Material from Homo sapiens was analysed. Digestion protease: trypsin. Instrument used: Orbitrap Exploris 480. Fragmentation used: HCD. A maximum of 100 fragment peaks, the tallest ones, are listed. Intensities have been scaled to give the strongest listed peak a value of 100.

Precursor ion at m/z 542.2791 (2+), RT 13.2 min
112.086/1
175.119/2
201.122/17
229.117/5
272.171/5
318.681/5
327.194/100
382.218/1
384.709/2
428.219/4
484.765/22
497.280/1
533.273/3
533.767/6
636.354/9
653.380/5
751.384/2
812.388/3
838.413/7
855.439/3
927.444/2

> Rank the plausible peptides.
{"DISDPQRPR": "99%"}

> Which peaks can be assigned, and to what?
mz,ion
112.086,imm(R-NH3)
175.119,y1
201.122,a2
229.117,b2
272.171,y2
318.681,y5-NH3++
327.194,y5++
382.218,int PQR
384.709,y6++
428.219,y7++
484.765,y8++
533.273,precursor-H2O++
533.767,precursor-NH3++
636.354,y5-NH3
653.380,y5
751.384,y6-NH3
812.388,b7
838.413,y7-NH3
855.439,y7

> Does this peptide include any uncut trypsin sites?
Missed sites: 0.